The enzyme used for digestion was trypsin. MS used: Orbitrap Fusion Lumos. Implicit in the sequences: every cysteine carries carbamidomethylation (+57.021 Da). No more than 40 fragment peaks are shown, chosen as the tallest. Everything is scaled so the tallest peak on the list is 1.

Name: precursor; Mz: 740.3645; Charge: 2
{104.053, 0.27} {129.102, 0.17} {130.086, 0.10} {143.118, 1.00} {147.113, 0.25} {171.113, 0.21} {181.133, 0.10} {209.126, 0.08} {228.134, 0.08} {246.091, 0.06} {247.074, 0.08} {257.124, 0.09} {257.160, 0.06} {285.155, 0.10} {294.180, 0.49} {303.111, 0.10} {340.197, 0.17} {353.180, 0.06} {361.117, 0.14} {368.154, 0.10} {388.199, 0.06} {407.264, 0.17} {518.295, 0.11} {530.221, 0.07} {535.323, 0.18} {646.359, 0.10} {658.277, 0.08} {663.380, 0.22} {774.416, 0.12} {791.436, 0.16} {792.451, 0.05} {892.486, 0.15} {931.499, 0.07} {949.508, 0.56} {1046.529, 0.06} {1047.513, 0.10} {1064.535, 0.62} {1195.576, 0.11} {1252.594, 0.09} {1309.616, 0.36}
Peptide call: GIGGMDGTQQQIFK (confidence 99%)
Formula: C63H102N18O21S
Calculated monoisotopic mass: 1478.7188 Da
Share of listed intensity explained: 88%
Bonds covered: 12 of 13
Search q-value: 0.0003
Assignments:
147.113	y1
294.180	y2
407.264	y3
535.323	y4
663.380	y5
791.436	y6
892.486	y7
949.508	y8
1064.535	y9
1195.576	y10
1252.594	y11
1309.616	y12
171.113	b2
228.134	b3
285.155	b4
129.102	y1-H2O
130.086	y1-NH3
518.295	y4-NH3
646.359	y5-NH3
774.416	y6-NH3
931.499	y8-H2O
1046.529	y9-H2O
1047.513	y9-NH3
143.118	a2
257.160	a4
246.091	internal-GGM
247.074	internal-MD
257.124	internal-QQ
361.117	internal-GGMD
104.053	Imm-M